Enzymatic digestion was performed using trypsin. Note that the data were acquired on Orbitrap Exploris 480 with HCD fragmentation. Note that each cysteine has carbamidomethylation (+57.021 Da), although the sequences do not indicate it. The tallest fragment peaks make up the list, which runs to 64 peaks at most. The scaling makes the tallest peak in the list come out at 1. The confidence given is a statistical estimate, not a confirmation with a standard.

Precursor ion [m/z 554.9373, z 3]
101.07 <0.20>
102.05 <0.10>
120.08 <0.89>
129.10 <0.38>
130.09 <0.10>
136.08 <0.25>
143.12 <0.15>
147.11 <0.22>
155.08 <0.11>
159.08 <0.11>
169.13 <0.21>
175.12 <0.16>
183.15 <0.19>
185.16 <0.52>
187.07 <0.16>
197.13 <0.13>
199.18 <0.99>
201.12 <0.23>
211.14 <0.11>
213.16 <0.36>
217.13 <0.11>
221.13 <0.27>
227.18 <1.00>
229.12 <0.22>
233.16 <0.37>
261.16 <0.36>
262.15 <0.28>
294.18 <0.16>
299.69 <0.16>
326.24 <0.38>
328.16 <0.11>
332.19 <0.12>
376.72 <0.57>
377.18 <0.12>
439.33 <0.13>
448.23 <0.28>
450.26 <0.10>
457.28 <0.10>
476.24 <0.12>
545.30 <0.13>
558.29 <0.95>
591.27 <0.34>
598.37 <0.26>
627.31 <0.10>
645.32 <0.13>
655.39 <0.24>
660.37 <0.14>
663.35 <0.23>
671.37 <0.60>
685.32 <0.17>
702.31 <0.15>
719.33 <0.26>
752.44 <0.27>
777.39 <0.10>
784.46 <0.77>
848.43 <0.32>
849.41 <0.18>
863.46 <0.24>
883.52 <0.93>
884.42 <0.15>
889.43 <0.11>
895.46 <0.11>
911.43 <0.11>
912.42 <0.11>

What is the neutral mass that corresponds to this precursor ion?
The value is 1661.790 Da, the product of (m/z − 1.00728) and 3.

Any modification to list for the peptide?
None.

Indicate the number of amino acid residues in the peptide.
Its length is 15 residues.

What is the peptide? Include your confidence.
ADPFTIEGLQDVDSR
Probability correct: 0.99

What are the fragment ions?
101.07 imm(Q); 102.05 imm(E); 120.08 imm(F); 159.08 a2; 175.12 y1; 187.07 b2; 262.15 y2; 377.18 y3; 476.24 y4; 591.27 y5; 627.31 b6-H2O; 645.32 b6; 702.31 y6-NH3; 719.33 y6; 889.43 y8
Probable second peptide in the scan: LLVILPEANK/2 at m/z 555.35, with 147.11 y1; 227.18 b2; 326.24 b3; 332.19 y3; 439.33 b4; 558.29 y5; 671.37 y6; 784.46 y7; 883.52 y8